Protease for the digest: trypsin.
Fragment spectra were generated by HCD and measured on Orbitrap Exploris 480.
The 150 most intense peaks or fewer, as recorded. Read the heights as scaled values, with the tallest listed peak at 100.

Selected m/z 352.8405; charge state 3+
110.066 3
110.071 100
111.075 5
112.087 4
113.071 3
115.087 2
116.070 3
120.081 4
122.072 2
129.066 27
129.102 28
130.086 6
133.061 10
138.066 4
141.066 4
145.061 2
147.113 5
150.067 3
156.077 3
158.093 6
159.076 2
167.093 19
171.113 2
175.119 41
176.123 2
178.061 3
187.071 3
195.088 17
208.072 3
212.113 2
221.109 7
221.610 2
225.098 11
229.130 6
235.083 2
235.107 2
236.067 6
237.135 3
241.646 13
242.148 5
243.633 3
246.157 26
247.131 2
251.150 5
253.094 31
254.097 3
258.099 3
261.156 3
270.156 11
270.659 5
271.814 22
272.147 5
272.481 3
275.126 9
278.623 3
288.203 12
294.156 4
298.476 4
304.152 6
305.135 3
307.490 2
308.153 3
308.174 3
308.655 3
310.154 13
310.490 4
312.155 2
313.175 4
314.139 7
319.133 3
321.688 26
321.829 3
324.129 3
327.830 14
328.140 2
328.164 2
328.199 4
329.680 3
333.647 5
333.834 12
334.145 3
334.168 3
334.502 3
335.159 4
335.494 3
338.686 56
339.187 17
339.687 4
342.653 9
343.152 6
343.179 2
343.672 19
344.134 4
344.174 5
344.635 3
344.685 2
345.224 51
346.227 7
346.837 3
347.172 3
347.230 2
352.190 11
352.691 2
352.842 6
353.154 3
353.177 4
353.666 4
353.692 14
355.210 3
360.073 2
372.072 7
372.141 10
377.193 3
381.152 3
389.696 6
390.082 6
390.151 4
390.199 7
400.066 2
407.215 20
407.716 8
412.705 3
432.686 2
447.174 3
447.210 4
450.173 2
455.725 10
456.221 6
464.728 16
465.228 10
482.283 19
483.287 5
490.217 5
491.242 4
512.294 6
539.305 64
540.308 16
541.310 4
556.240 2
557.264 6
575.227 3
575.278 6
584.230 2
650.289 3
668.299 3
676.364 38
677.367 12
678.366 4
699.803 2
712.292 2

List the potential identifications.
{"GADHHGHVAR": "99%"}

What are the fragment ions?
y1 175.119 | y2 246.157 | y3 345.224 | y4 482.283 | y4(2+) 241.646 | y5 539.305 | y5(2+) 270.156 | y6 676.364 | y6(2+) 338.686 | y7(2+) 407.215 | y7(3+) 271.814 | y8(2+) 464.728 | y8(3+) 310.154 | y9(3+) 333.834 | b2 129.066 | b4 381.152 | b6 575.227 | b7 712.292 | y1-NH3 158.093 | y2-NH3 229.130 | y3-NH3 328.199 | y8-H2O(2+) 455.725 | y9-H2O(2+) 491.242 | prec-H2O(3+) 346.837 | prec(3+) 352.842 | int. AD-CO 159.076 | int. HG-CO 167.093 | int. VA 171.113 | int. AD 187.071 | int. HG 195.088 | int. DH-CO 225.098 | int. HV 237.135 | int. HH-CO 247.131 | int. DH 253.094 | int. HH 275.126 | int. GHV 294.156 | int. HVA 308.174 | int. ADH 324.129 | int. DHH 390.151 | int. DHHG 447.174 | immonium H 110.071 | immonium R-NH3 112.087 | immonium H 13C 111.075 | y1 13C 176.123 | y4(2+) 13C 242.148 | int. DH 13C 254.097 | y5(2+) 13C 270.659 | y7(3+) 13C 272.147 | y7(3+) 13C2 272.481 | y8(3+) 13C 310.490 | y9(3+) 13C 334.168 | y9(3+) 13C2 334.502 | y6(2+) 13C 339.187 | y6(2+) 13C2 339.687 | y3 13C 346.227 | prec-H2O(3+) 13C 347.172 | y3 13C2 347.230 | prec(3+) 13C 353.177 | y7(2+) 13C 407.716 | y8(2+) 13C 465.228 | y4 13C 483.287 | y5 13C 540.308 | y5 13C2 541.310 | y6 13C 677.367 | y6 13C2 678.366